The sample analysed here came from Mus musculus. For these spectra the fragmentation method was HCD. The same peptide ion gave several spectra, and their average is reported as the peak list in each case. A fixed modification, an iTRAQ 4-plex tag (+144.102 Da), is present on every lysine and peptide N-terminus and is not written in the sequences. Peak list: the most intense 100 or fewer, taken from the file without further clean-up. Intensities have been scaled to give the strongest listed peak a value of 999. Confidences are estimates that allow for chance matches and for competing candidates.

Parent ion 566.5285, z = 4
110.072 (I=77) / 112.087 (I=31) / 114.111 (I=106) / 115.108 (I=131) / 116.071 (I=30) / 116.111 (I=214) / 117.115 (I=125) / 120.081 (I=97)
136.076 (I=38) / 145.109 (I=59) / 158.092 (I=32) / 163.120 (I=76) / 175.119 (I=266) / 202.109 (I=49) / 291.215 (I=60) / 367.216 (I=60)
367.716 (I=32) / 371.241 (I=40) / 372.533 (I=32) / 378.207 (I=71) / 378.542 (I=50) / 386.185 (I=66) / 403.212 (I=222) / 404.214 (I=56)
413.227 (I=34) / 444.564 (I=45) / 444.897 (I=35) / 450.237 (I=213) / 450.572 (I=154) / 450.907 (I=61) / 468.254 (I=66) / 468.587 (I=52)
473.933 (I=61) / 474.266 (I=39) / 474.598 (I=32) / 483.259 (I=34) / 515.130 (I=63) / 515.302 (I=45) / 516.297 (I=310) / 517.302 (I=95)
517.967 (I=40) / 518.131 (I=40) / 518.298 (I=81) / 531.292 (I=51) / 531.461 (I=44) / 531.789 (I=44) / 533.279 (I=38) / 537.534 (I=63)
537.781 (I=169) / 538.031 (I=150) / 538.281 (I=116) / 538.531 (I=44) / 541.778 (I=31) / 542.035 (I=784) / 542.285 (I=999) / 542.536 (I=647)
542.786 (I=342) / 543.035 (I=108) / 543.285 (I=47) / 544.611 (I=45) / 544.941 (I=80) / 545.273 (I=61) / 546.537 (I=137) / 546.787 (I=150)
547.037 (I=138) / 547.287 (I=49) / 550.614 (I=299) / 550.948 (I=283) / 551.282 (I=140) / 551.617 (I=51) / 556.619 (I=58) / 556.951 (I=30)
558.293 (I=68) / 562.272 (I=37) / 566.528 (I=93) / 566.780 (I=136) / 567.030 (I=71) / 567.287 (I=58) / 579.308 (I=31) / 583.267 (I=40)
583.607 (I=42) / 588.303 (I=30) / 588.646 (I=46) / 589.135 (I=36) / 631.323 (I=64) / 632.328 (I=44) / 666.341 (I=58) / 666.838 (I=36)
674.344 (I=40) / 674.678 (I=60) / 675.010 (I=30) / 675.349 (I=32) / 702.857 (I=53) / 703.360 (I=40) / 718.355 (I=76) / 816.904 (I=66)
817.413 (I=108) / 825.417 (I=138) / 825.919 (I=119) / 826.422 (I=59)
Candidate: ERPPHSQRFS[Phospho]VSDIPMR - strong; else ERPPHS[Phospho]QRFSVSDIPMR - very weak
Modifications: phosphorylation on S10 | Matched intensity: 59% | Protein: PAK4-inhibitor INKA1 (Inka1, Q9CX62) | Residues: 116-132 | Stretches of unproven order: E1-R8, F9-S10, P15-M16
Labelled peaks (best match): imm(H) (110.072); imm(R-NH3) (112.087); reporter (114.111); reporter (115.108); reporter (116.111); reporter (117.115); imm(F) (120.081); tag ion (145.109); y(1)-NH3 (158.092); y(1) (175.119); y(3)++ (202.109); b(8)+++ (378.207); b(8)+++ 13C (378.542); y(3)-NH3 (386.185); y(3) (403.212); y(3) 13C (404.214); b(2)-NH3 (413.227); y(4) (516.297); y(4) 13C (517.302); precursor-H3PO4++++ (542.035); precursor-H3PO4++++ 13C (542.285); precursor-H3PO4++++ 13C2 (542.536); precursor-H3PO4++++ 13C3 (542.786); b(8)-NH3++ (558.293); precursor-NH3++++ (562.272); precursor++++ (566.528); precursor++++ 13C (566.780); precursor++++ 13C2 (567.030); precursor++++ 13C3 (567.287); b(13)+++ (583.267); b(13)+++ 13C (583.607); y(5) (631.323); y(5) 13C (632.328); y(12)-H3PO4++ (702.857); PPHSQR internal (703.360); y(6) (718.355); y(7) (817.413); b(13)-H3PO4++ (825.417); b(13)-H3PO4++ 13C (825.919); b(13)-H3PO4++ 13C2 (826.422)